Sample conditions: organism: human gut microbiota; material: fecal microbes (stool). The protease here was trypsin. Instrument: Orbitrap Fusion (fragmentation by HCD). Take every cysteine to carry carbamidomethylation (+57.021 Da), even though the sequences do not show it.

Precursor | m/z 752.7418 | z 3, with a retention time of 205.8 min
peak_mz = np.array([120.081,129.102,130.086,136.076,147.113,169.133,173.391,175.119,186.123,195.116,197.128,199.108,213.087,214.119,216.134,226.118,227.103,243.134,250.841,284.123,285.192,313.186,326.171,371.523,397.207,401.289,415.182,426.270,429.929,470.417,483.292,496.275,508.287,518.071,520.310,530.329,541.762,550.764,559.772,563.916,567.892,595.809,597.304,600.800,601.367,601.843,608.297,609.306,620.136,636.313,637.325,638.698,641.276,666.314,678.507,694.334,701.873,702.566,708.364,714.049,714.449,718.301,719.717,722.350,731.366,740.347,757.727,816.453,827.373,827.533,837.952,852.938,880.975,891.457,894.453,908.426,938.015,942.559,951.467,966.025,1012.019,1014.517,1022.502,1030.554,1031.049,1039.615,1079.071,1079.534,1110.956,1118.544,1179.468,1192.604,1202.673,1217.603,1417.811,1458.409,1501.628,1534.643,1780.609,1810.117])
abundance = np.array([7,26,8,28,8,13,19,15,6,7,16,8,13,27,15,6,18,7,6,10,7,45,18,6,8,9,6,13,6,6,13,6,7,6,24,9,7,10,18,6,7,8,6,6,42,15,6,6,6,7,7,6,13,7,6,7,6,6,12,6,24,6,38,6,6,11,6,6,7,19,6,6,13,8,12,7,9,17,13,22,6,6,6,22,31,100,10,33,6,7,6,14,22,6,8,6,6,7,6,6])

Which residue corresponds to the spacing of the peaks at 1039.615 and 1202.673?
Taking the difference yields 163.058, in agreement with tyrosine (Y), residue mass 163.063.

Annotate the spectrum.
175.12 = y1, 401.29 = y3, 530.33 = y4, 601.37 = y5, 714.45 = y6, 827.53 = y7, 942.56 = y8, 1039.62 = y9, 520.31 = y9²⁺, 1202.67 = y10, 601.84 = y10²⁺, 1417.81 = y12, 816.45 = y14²⁺, 880.98 = y15²⁺, 966.03 = y17²⁺, 1030.55 = y18²⁺, 1079.07 = y19²⁺, 719.72 = y19³⁺, 197.13 = b2, 326.17 = b3, 496.28 = b5, 740.35 = b7, 1217.60 = b11, 609.31 = b11²⁺, 908.43 = b9-H2O, 169.13 = a2, 199.11 = int. PE-CO, 213.09 = int. PD, 216.13 = int. SK, 227.10 = int. PE, 243.13 = int. LE, 284.12 = int. PEG, 397.21 = int. PEGL, 415.18 = int. GLED, 641.28 = int. PEGLED, 136.08 = immonium Y, 1031.05 = y18²⁺+i

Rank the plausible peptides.
VPEGLEDVSKYPDLIAELLR - 99%